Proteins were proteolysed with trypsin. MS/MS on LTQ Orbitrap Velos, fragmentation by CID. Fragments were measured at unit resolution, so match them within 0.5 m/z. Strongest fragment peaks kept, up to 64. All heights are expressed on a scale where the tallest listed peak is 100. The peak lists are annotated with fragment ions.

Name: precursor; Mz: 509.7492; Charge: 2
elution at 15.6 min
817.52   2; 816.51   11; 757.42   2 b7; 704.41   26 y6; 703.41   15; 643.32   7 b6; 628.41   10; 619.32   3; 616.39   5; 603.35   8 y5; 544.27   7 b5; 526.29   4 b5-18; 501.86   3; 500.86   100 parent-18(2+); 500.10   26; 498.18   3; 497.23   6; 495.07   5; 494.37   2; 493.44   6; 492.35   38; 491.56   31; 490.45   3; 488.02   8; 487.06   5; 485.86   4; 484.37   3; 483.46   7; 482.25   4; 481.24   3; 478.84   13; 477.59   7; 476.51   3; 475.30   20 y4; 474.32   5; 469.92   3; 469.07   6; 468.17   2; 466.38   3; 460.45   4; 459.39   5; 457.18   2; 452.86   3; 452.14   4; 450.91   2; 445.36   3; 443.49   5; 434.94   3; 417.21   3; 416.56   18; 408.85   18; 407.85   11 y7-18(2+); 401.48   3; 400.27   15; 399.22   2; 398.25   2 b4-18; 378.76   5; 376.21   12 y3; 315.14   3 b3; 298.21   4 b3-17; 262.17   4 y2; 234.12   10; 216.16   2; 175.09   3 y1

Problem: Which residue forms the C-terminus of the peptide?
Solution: Residue: arginine (R).

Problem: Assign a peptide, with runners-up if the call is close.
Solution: DAQTQVNSR
Estimated confidence: confident, 99%

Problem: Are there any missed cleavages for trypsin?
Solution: No missed cleavages.

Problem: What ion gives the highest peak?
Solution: Peak at m/z 500.86, assigned parent-18(2+): the whole peptide after loss of water.